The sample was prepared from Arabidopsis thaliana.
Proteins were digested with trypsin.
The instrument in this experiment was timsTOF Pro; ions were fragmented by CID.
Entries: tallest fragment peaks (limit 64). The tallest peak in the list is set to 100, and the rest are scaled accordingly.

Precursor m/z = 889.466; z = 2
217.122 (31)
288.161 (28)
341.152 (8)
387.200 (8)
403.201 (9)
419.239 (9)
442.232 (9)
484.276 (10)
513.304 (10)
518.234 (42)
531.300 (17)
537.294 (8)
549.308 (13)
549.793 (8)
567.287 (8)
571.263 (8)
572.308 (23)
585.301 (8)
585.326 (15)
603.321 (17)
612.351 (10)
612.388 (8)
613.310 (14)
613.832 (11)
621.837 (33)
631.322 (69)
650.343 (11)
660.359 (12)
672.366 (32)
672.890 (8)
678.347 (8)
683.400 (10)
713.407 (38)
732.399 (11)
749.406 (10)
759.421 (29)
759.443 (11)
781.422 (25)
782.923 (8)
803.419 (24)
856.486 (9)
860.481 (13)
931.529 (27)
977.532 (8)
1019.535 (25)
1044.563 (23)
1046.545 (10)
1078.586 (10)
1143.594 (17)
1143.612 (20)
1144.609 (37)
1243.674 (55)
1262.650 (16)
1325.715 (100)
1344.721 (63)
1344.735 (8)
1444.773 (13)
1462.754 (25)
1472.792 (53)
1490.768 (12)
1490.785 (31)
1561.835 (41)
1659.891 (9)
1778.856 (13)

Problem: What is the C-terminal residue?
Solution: The residue is threonine (T).

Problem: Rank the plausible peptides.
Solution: VETGMIKPGMVVTFAPT [high, 99%]

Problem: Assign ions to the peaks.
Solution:
ion	m/z
y2	217.12
y3	288.16
y10	1019.54
b4	387.20
b5	518.23
b6	631.32
b7	759.42
b8	856.49
b11	1143.59
b11(2+)	572.31
b12(2+)	621.84
b13(2+)	672.37
b14	1490.79
b15	1561.84
b15(2+)	781.42
b6-H2O	613.31
b13-H2O	1325.72
b14-H2O	1472.79

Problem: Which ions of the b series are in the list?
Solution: b4, b5, b6, b7, b8, b11, b12, b13, b14 and b15.

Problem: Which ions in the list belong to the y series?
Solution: y2, y3 and y10.

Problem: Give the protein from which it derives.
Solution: Elongation factor 1-alpha 1 (A1, P0DH99), residues 255 to 271 (shared; other genes: 1).

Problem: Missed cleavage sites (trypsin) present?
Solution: The peptide contains none.